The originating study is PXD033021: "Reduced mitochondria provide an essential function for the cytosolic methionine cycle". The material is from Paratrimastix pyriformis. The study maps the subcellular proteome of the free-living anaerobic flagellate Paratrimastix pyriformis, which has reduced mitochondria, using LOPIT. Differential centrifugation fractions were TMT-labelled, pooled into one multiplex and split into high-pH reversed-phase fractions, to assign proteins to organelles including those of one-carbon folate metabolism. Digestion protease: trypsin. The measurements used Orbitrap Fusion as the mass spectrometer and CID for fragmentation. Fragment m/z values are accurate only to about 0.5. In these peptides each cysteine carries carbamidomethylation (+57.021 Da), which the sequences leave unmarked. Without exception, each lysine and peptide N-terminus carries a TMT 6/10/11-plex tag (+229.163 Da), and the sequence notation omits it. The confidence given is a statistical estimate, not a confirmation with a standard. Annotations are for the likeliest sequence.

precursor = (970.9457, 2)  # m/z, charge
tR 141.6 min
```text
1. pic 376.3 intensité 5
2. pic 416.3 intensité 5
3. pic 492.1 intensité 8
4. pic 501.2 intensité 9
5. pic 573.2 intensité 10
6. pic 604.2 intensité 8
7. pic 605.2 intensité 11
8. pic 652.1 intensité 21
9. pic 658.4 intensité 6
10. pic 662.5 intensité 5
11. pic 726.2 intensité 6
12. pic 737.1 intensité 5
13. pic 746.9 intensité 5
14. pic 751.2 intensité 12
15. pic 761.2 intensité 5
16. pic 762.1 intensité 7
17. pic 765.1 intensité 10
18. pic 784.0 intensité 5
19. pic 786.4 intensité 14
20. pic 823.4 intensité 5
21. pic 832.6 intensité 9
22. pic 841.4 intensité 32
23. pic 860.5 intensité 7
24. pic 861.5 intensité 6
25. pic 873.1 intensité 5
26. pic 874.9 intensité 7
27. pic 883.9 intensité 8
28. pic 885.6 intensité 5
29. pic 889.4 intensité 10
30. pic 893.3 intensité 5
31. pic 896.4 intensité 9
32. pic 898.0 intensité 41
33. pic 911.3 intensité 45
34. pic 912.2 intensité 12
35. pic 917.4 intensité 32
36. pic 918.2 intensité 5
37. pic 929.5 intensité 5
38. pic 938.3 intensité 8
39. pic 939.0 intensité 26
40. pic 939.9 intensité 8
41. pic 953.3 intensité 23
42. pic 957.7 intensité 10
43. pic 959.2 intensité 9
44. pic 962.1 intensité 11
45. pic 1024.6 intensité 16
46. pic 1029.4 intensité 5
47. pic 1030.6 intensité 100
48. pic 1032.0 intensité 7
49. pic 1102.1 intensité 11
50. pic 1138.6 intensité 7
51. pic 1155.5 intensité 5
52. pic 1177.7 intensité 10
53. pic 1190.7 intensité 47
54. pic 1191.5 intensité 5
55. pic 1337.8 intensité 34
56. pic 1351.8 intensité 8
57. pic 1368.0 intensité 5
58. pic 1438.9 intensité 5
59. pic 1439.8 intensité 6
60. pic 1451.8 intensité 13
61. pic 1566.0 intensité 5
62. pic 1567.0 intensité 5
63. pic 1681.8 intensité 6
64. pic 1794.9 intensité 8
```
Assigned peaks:
- y5, 604.2
- y6, 751.2
- y7, 911.3
- y8, 1024.6
- y9, 1155.5
- b1, 416.3
- b3, 658.4
- b4, 786.4
- b5, 917.4
- b6, 1030.6
- b7, 1190.7
- b8, 1337.8
- b9, 1451.8
- b10, 1567.0
- b11, 1681.8
- b12, 1794.9
- y7-18, 893.3
- y9-17, 1138.6
- a5, 889.4
- precursor-18(2+), 962.1
- y7+i, 912.2
- b5+i, 918.2
- b7+i, 1191.5
Putative peptide: WQNQMLCFNDDIQ
Posterior probability: 99%
Modified residues: only the fixed ones
Cleavages seen: 11 of 12
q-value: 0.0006
Source protein: Malic enzyme (PAPYR_8487, A0ABQ8UD51)
Residues: 190-202
Taxon: Paratrimastix pyriformis
Observed mass: 1939.877 Da
Specificity: one end was not made by the enzyme
Order taken from the database: Q2-N3